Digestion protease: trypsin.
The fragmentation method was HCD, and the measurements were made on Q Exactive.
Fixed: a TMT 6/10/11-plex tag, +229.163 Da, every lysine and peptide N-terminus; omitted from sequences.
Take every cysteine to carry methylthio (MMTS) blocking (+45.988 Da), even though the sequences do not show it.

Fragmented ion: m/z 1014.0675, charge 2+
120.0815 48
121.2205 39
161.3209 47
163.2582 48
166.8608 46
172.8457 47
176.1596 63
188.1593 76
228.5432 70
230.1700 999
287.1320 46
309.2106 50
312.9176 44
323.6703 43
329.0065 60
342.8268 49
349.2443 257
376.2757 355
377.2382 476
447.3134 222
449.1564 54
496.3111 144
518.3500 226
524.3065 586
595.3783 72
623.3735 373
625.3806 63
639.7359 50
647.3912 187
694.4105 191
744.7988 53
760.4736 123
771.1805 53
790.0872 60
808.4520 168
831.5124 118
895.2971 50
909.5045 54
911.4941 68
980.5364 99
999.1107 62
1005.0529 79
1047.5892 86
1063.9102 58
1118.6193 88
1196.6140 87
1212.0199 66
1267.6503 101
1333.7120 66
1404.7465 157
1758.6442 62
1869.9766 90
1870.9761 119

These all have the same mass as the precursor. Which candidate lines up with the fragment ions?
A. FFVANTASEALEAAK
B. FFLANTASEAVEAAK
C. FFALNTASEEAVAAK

The peptide is FFVANTASEALEAAK (A). Matched fragment ions of the b and y series: 19 for A, 6 for B and 5 for C.

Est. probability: 99%
Peak assignments:
120.0815 imm. F
230.1700 whole tag
287.1320 internal ANT
349.2443 a(1)
376.2757 y(1)
377.2382 b(1)
447.3134 y(2)
496.3111 a(2)
518.3500 y(3)
524.3065 b(2)
595.3783 a(3)
623.3735 b(3)
647.3912 y(4)
694.4105 b(4)
760.4736 y(5)
808.4520 b(5)
831.5124 y(6)
909.5045 b(6)
980.5364 b(7)
1005.0529 precursor-H2O^2
1047.5892 y(8)
1118.6193 y(9)
1196.6140 b(9)
1267.6503 b(10)
1333.7120 y(11)
1404.7465 y(12)